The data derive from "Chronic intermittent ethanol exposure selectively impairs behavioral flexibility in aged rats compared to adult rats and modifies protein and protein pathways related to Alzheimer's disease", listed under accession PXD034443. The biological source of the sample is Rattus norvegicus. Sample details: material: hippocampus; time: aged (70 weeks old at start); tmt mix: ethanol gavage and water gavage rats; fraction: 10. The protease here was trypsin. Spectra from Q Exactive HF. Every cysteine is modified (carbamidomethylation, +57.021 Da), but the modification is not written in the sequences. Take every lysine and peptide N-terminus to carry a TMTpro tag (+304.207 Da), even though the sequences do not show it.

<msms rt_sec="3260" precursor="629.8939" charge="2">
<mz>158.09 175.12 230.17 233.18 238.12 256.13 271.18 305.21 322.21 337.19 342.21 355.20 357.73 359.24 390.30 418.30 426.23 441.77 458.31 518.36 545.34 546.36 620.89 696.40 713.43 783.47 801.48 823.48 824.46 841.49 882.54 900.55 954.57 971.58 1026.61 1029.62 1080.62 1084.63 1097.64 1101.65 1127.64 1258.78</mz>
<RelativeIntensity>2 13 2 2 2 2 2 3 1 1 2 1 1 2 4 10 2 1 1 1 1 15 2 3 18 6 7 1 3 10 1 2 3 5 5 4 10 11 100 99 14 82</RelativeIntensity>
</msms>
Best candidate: LQPASVALR
Confidence: firm
PTMs: only the fixed ones | Formula: C50[13C]7H100N14[15N]2O15 | Calculated monoisotopic mass: 1257.7730 Da | Mass error: +0.2 ppm | Intensity explained: 44% | Bonds covered: 7 of 8 | Protein match: IQ motif and Sec7 domain ArfGEF 2 (Iqsec2, A0A8I6GKX8) | Residues: 298-306 | Organism: Rattus norvegicus
Peak labels: y1-NH3 = 158.09; y1 = 175.12; internal PAS-H2O = 238.12; internal PAS = 256.13; y2-NH3 = 271.18; whole tag = 305.21; y3-NH3 = 342.21; internal PASV = 355.20; y3 = 359.24; a1 = 390.30; b1 = 418.30; internal PASVA = 426.23; y4 = 458.31; a2 = 518.36; y5 = 545.34; b2 = 546.36; precursor-H2O^2 = 620.89; y7-NH3 = 696.40; y7 = 713.43; b5-H2O = 783.47; b5 = 801.48; y8-H2O = 823.48; y8-NH3 = 824.46; y8 = 841.49; b6-H2O = 882.54; b6 = 900.55; b7 = 971.58; precursor = 1258.78